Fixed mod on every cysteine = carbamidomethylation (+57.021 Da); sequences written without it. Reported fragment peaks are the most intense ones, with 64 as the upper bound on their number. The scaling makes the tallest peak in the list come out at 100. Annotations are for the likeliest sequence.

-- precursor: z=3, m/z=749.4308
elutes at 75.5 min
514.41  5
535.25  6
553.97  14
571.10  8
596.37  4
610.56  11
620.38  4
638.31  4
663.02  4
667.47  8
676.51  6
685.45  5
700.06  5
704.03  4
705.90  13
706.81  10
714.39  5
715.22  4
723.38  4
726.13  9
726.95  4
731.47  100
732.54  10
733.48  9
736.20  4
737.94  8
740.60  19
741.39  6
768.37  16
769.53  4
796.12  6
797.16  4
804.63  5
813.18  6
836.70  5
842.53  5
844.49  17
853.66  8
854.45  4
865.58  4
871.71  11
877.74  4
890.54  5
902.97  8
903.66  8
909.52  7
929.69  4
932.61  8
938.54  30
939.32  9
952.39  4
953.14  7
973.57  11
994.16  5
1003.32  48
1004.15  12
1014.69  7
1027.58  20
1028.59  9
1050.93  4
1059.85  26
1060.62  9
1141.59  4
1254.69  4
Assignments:
- y10, 1027.58
- y10 2+, 514.41
- y13 2+ +HEI, 704.03
- y15 2+ +AL, 796.12
- y16 2+ +D, 853.66
- y17 2+ +V, 902.97
- y19 2+ +TV, 1003.32
- y20 2+ +I, 1059.85
- b10 2+, 553.97
- b11 2+ +I, 610.56
- b15 2+, 836.70
- b17 2+ +GE, 929.69
- b20 3+ +GAE, 705.90
- y7-H2O, 685.45
- y16-H2O 2+, 844.49
- y10 iso1, 1028.59
Candidates:
1) KITVVDALHEIPVKKGEGAEL, 0.99
Modified residues: none; Matched intensity: 32%; Backbone bonds with an ion: 11 of 20; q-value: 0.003; Taxon: Homo sapiens; Observed mass: 2245.271 Da; Stretches of unproven order: T3-V4, A7-L8, H9-E10, P12-K15, G16-E17, G18-E20

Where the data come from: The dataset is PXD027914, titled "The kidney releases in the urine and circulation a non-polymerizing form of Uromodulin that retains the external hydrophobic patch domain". The sample comes from Homo sapiens. Experimental condition: method: Orbitrap Fusion Lumos, chymotrypsin digest, CID. Protein cleavage by chymotrypsin. MS/MS fragmentation: CID. Fragment tolerance: 0.5 m/z.